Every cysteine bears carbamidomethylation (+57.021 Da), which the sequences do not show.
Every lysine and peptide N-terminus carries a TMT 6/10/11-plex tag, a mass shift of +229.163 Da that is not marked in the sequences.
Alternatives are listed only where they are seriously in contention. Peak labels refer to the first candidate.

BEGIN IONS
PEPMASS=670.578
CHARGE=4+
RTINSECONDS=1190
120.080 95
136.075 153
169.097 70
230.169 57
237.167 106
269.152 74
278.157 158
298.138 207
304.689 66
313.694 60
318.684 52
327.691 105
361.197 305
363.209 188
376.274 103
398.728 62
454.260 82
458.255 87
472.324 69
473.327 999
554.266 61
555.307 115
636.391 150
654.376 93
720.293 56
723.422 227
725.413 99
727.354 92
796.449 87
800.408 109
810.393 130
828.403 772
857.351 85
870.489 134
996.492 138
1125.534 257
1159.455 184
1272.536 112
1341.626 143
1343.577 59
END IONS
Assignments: 361.197 is y2 +WR, 720.293 is y5 +EDD, 857.351 is y6 +H, 1159.455 is y9 +GNM, 1272.536 is y10 +L, 1343.577 is y11 +A, 454.260 is b2 +SH, 555.307 is b3 +T, 278.157 is b3++, 654.376 is b4 +V, 327.691 is b4++, 725.413 is b5 +A, 363.209 is b5++, 796.449 is b6 +A, 398.728 is b6++, 269.152 is b3-H2O++, 318.684 is b4-H2O++, 230.169 is whole tag
Peptide candidates:
1) SHTVAAQGGINAALGNMHEDDWR	0.99
Calculated monoisotopic mass: 2678.2822 Da; Share of listed intensity explained: 32%; Bonds covered: 11 of 22; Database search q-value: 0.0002; Protein: Succinate dehydrogenase [ubiquinone] flavoprotein subunit, mitochondrial (CTHT_0057970, G0SCP6); Residues: 99-121; Order not shown by the fragments: S1-H2, Q7-A12, G15-M17, E19-D21, W22-R23

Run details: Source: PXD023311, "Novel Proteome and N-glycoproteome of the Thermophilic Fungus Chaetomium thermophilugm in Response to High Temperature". In terms of species, the sample is from Thermochaetoides thermophila. Conditions of this sample: strain: CGMCC 3.17990; material: mycelium; medium: CCM medium; time: 3 days growth; temperature: 30, 50 and 55 °C mixed in one TMT set; fraction: 14. Proteins were cut into peptides with trypsin. Precursors were fragmented using HCD; instrument: Q Exactive Plus.